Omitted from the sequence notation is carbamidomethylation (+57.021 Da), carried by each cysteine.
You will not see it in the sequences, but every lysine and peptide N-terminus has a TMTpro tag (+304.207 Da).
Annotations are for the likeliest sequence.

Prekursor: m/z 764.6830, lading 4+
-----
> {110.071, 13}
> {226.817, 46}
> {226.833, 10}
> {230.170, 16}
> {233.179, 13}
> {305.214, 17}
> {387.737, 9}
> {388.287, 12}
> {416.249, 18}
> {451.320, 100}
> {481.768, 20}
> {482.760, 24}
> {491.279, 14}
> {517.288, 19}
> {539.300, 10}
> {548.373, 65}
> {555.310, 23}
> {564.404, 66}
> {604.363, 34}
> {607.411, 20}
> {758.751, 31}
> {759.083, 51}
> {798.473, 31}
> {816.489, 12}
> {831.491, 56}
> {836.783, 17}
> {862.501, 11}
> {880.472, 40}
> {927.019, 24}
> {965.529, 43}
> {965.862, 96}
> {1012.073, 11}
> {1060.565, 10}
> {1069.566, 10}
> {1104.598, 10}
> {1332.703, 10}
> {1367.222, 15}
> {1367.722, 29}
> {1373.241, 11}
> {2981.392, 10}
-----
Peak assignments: y1 = 451.320 | y2 = 548.373 | y9^2 = 798.473 | y10^2 = 862.501 | y11^2 = 927.019 | y13^2 = 1012.073 | b2 = 491.279 | b3 = 604.363 | b6 = 831.491 | b9 = 1104.598 | b11 = 1332.703 | intact tag = 305.214
Best hit: GEILGGMAAVEQPEKPAAQPK and a sodium ion in place of a proton (+21.982 Da), position not fixed by the fragments, highly likely, 90%

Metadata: Digested with trypsin. MS used: Orbitrap Fusion Lumos.